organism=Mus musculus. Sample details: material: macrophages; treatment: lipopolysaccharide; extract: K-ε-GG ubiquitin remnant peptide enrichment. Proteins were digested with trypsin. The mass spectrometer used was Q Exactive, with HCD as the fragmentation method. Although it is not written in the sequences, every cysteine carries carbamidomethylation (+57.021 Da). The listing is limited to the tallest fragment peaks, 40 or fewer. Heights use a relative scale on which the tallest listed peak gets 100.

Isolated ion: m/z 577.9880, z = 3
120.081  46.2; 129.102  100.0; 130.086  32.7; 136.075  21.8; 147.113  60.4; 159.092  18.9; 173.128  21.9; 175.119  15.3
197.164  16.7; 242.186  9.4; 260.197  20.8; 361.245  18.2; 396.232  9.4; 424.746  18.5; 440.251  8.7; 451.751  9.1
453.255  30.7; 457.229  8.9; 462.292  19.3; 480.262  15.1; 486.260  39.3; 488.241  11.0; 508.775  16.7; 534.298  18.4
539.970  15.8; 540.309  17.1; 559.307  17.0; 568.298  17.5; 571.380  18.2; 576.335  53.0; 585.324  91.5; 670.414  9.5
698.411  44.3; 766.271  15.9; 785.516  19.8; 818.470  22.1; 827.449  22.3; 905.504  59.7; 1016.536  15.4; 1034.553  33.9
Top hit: KLEDVLESK[+114.0429]NTTIK
Certainty: 0.99
Other candidates: none
Modified residues: a diglycine remnant of ubiquitin on K9; Monoisotopic mass: 1730.9414 Da; Mass error: +0.4 ppm; Bond coverage: 11 of 13; Protein match: Dynein regulatory complex subunit 4 (Gas8, Q60779); Taxon: Mus musculus; Observed mass: 1730.942 Da; Residues whose order the peaks leave open: K1-L2, E3-D4
Annotated peaks:
147.11,y1+
260.20,y2+
361.25,y3+
462.29,y4+
576.34,y5+
818.47,y6+
905.50,y7+
453.26,y7++
1034.55,y8+
242.19,b2+
486.26,b4+
585.32,b5+
698.41,b6+
827.45,b7+
129.10,y1-H2O+
130.09,y1-NH3+
559.31,y5-NH3+
1016.54,y8-H2O+
508.78,y8-H2O++
568.30,b5-NH3+
670.41,a6+
457.23,internal-LEDV